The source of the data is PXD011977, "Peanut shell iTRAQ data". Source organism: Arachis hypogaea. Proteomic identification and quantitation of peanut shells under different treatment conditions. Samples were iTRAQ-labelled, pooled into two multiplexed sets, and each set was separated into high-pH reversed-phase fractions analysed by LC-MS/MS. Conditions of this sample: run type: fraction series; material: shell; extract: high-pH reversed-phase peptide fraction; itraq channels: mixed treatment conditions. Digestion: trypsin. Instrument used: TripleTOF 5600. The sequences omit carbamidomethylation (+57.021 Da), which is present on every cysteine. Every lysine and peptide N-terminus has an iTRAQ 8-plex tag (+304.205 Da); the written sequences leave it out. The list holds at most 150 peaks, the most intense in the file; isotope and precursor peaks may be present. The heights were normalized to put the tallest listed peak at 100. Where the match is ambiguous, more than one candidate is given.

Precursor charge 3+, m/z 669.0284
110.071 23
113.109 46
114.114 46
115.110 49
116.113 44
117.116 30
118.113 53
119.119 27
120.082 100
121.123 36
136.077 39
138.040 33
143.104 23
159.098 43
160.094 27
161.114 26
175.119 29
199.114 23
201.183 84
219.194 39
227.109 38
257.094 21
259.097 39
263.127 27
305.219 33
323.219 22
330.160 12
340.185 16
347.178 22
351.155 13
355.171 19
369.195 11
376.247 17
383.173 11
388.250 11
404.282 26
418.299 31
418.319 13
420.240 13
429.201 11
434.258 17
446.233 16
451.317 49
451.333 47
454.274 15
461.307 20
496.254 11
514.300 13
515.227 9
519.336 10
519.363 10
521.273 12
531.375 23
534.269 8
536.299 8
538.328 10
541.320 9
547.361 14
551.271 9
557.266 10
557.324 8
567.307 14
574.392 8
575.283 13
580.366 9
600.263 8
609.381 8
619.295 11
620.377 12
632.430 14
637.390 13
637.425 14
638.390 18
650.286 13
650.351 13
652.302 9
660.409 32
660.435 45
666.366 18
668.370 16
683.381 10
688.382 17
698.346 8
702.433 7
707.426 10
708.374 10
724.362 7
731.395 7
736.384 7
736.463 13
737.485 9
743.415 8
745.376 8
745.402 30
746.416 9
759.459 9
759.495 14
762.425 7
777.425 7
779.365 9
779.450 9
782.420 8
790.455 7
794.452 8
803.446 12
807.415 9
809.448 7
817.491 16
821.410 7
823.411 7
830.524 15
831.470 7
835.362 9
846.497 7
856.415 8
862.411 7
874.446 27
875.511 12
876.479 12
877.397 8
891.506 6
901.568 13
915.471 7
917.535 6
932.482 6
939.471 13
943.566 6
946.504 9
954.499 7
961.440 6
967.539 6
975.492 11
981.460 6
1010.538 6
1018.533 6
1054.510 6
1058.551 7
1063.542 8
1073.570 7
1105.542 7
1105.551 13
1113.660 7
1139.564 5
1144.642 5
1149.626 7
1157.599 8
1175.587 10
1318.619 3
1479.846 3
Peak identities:
  113.109 reporter
  114.114 reporter
  115.110 reporter
  116.113 reporter
  117.116 reporter
  118.113 reporter
  119.119 reporter
  175.119 y1
  418.299 b1
  429.201 y8-NH3++
  446.233 y4
  531.375 b2
  557.266 y5-H2O
  575.283 y5
  632.430 a3
  660.435 b3
  745.376 y7
  759.495 b4
  830.524 b5
  856.415 y8-H2O
  874.446 y8
  901.568 b6
  975.492 y9
  1113.660 b8-H2O
Peptide candidates:
* ILEVAAETEGIEVGDR - strong
PTMs: only the fixed ones | Chemical formula: C79[13C]7H145N22[15N]O31 | Calculated monoisotopic mass: 2004.0682 Da | Mass error: -2.4 ppm | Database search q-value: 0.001 | Neutral mass: 2004.063 Da